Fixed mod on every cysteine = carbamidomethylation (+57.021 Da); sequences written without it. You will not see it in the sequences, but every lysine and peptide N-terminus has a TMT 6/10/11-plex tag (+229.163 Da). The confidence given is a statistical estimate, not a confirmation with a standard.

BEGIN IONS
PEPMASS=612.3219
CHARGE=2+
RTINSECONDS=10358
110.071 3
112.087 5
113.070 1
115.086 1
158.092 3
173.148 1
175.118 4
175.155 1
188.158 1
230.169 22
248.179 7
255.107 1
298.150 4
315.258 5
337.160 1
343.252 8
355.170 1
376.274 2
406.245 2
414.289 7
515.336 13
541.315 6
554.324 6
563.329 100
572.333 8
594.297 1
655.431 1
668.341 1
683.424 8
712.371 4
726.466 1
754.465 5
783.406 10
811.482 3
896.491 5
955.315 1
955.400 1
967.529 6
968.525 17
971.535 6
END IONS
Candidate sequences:
#1 LATPAAGAS[Phospho]R, 0.99
Modified residues: phosphorylation on S9; Molecular formula: C46[13C]4H88N14[15N]O18P; Calculated monoisotopic mass: 1222.6274 Da; Intensity explained: 70%; Backbone bonds with an ion: 7 of 9; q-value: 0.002; Protein: EF-hand domain-containing protein (CHLRE_16g678350v5, A0A2K3CV82); Position in protein: 50-59; Measured neutral mass: 1222.629 Da
Explained peaks: 175.118 (y1 +R), 343.252 (b1 +L), 414.289 (b2 +A), 515.336 (b3 +T), 683.424 (b5 +PA), 754.465 (b6 +A), 811.482 (b7 +G), 158.092 (y1-NH3), 712.371 (y8-H3PO4), 783.406 (y9-H3PO4), 315.258 (a1), 655.431 (a5), 726.466 (a6), 563.329 (parent-H3PO4++), 112.087 (immonium R-NH3), 230.169 (cleaved tag)

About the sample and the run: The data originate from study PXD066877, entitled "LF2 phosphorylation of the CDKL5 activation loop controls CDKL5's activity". The specimen is from Chlamydomonas reinhardtii. Sample details: method: TMT 6-plex, Q Exactive Plus. Proteolytic enzyme: trypsin. Fragmented using HCD.